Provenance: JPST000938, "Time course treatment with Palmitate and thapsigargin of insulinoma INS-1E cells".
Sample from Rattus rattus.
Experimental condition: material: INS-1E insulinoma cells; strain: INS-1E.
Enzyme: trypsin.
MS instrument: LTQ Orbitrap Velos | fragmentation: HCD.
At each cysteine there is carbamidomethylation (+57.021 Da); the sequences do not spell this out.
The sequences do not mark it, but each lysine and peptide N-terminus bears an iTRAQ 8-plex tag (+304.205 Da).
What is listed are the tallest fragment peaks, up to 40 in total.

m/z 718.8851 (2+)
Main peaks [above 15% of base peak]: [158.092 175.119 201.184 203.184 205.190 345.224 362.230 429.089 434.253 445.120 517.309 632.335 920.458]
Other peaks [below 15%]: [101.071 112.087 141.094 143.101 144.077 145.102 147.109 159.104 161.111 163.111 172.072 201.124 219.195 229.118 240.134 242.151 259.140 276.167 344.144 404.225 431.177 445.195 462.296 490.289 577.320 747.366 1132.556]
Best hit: GQSLDDLQTR, 99%
Theoretical neutral mass: 1435.7574 Da
Error: -1.2 ppm
Matched intensity: 48%
Cleavages seen: 9 of 9
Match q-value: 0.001
Source protein: Golgin A3 (Golga3, D3ZLD5)
Position in protein: 733-742
Observed mass: 1435.756 Da
Assigned peaks: 101.071 [imm Q], 112.087 [imm R-NH3], 158.092 [y(1)-NH3], 175.119 [y(1)], 201.124 [internal SL], 229.118 [internal LD], 242.151 [internal LQ], 259.140 [y(2)-NH3], 276.167 [y(2)], 344.144 [internal LDD], 362.230 [b(1)], 404.225 [y(3)], 431.177 [internal SLDD], 462.296 [a(2)], 490.289 [b(2)], 517.309 [y(4)], 577.320 [b(3)], 632.335 [y(5)], 747.366 [y(6)], 920.458 [b(6)]